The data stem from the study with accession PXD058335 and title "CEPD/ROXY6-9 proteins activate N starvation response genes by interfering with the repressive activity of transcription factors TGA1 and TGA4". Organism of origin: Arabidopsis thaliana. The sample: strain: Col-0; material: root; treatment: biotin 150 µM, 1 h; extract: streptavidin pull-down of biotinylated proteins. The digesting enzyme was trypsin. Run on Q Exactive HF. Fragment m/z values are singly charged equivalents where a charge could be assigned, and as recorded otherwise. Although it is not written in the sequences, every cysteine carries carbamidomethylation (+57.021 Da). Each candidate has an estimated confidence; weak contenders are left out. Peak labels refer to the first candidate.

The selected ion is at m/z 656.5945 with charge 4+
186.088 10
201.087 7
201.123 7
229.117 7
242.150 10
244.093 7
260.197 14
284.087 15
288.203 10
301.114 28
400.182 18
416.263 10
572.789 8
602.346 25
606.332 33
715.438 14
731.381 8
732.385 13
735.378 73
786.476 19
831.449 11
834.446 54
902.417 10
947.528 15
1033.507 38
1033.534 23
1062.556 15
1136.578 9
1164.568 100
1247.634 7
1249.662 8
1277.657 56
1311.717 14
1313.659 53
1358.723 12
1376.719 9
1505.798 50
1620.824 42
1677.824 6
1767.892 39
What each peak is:
288.203 y(2)
416.263 y(3)
606.332 y(4)
735.378 y(5)
834.446 y(6)
947.528 y(7)
1062.556 y(8)
1247.634 y(10)
242.150 b(2)
1033.534 b(9)
1164.568 b(10)
1277.657 b(11)
1376.719 b(12)
1358.723 b(12)-H2O
1136.578 a(10)
1249.662 a(11)
186.088 internal GQ
201.123 internal VT
229.117 internal VE
244.093 internal QD
301.114 internal GQD
400.182 internal VGQD
Plausible peptides:
1. LQVEHPVTEMIVGQDLVEW[Trp->Kynurenin]QIR, probability 90%
Modified residues: oxidation to kynurenine on W19; Monoisotopic mass: 2622.3476 Da; Mass error: +0.5 ppm; Share of listed intensity explained: 57%; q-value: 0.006; Measured neutral mass: 2622.349 Da; Residues whose order the peaks leave open: L1-Q2, V3-E9, G13-Q14, I21-R22